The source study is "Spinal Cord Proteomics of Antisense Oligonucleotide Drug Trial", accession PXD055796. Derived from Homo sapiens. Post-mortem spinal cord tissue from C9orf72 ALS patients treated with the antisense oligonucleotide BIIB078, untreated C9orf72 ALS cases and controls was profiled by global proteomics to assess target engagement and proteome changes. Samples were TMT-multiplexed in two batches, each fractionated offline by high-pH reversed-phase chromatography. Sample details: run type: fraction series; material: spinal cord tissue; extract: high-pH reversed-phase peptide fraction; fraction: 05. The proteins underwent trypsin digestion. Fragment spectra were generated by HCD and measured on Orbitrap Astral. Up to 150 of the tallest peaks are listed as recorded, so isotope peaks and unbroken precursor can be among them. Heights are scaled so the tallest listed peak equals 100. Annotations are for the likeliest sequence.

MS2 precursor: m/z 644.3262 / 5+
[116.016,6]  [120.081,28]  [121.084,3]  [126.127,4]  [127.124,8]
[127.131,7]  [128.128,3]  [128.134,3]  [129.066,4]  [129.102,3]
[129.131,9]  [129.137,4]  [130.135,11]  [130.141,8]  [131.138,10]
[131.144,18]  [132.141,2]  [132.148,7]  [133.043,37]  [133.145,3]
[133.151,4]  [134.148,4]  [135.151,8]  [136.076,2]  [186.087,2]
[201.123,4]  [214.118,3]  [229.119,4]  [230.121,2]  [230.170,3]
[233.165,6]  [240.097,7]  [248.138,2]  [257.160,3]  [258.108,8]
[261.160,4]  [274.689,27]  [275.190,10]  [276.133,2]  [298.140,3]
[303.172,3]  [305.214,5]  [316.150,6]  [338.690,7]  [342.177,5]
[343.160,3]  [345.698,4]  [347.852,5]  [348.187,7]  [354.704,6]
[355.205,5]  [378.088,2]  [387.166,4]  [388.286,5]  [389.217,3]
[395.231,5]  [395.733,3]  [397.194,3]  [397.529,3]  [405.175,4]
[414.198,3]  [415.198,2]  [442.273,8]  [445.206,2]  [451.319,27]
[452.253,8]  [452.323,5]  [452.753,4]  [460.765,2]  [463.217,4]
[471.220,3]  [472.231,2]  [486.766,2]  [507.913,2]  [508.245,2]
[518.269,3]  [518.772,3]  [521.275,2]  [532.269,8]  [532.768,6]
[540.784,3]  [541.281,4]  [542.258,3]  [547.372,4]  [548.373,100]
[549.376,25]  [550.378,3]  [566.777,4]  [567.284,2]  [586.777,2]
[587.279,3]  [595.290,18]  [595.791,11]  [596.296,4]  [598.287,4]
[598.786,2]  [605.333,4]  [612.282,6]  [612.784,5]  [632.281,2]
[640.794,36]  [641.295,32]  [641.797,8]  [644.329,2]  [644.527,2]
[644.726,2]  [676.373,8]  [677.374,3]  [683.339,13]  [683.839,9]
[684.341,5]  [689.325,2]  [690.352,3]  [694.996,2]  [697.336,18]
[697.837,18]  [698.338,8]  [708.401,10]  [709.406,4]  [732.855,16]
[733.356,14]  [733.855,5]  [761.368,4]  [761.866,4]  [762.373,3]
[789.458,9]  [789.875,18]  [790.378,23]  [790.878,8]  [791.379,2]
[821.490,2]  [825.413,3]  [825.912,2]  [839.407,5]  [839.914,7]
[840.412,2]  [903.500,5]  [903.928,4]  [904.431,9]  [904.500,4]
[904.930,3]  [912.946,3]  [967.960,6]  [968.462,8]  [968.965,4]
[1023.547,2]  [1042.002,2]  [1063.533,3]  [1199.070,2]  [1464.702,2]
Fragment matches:
y(1)+ +K(tmtpro)	451.319
y(2)+ +P	548.373
y(2)++	274.689
y(3)+ +C(cam)	708.401
y(3)++	354.704
y(4)+ +I	821.490
y(6)+ +SD	1023.547
b(1)+ +(tmtpro)-H	442.273
b(2)+ +Y	605.333
b(2)++	303.172
b(3)+ +A	676.373
b(3)++	338.690
b(4)+ +L	789.458
b(4)++	395.231
b(5)+ +N	903.500
b(5)++	452.253
b(6)+ +C(cam)	1063.533
b(6)++	532.269
b(7)++ +C(cam)	612.282
b(8)++ +G	640.794
b(9)++ +L	697.336
b(10)+ +A	1464.702
b(10)++	732.855
b(11)++ +G	761.368
b(12)++ +G	789.875
b(13)++ +V	839.407
b(14)++ +E	903.928
b(15)++ +Q	967.960
b(19)++	1199.070
b(8)-NH3++	632.281
parent^5	644.329
internal-AG	129.066
internal-AGG	186.087
internal-IS	201.123
internal-GGV	214.118
internal-VE	229.119
internal-FI-CO	233.165
internal-EQ-H2O	240.097
internal-QF-CO	248.138
internal-EQ	258.108
internal-FI	261.160
internal-QF	276.133
internal-ISD-H2O	298.140
internal-ISD	316.150
internal-GGVE	343.160
internal-C(cam)C(cam)G	378.088
internal-EQF-H2O	387.166
internal-QFI	389.217
internal-EQF	405.175
internal-GVEQ	414.198
internal-FISD	463.217
imm F	120.081
imm C(cam)	133.043
imm Y	136.076
intact tag	305.214
reporter ion	126.127
reporter ion	127.124
reporter ion	127.131
reporter ion	128.128
reporter ion	128.134
reporter ion	129.131
reporter ion	129.137
reporter ion	130.135
reporter ion	130.141
reporter ion	131.138
reporter ion	131.144
reporter ion	132.141
reporter ion	132.148
reporter ion	133.145
reporter ion	133.151
reporter ion	134.148
reporter ion	135.151
imm F iso1	121.084
y(2)++ iso1	275.190
y(3)++ iso1	355.205
b(4)++ iso1	395.733
y(1)+ iso1	452.323
b(5)++ iso1	452.753
b(6)++ iso1	532.768
y(2)+ iso1	549.376
y(2)+ iso2	550.378
b(7)++ iso1	612.784
b(8)++ iso1	641.295
b(8)++ iso2	641.797
parent^5 iso1	644.527
parent^5 iso2	644.726
b(3)+ iso1	677.374
b(9)++ iso1	697.837
b(9)++ iso2	698.338
y(3)+ iso1	709.406
b(10)++ iso1	733.356
b(10)++ iso2	733.855
b(11)++ iso1	761.866
b(11)++ iso2	762.373
b(12)++ iso1	790.378
b(12)++ iso2	790.878
b(12)++ iso3	791.379
b(13)++ iso1	839.914
b(13)++ iso2	840.412
b(14)++ iso1	904.431
b(5)+ iso1	904.500
b(14)++ iso2	904.930
b(15)++ iso1	968.462
b(15)++ iso2	968.965
Peptide: (tmtpro)-HYALNC(cam)C(cam)GLAGGVEQFISDIC(cam)PK(tmtpro)
Probability correct: 0.99
Could also be: none found
Modifications: a TMTpro tag on the N-terminus, carbamidomethylation on C6, carbamidomethylation on C7, carbamidomethylation on C21 and a TMTpro tag on K23 | Formula: C128[13C]14H223N33[15N]4O41S3 | Calculated monoisotopic mass: 3216.6015 Da | Error: -2.1 ppm | Share of listed intensity explained: 83% | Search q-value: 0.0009 | Source protein: CD9 antigen (CD9, P21926) | Cleavage: one end was not made by the enzyme | Order not shown by the fragments: F16-I17, S18-D19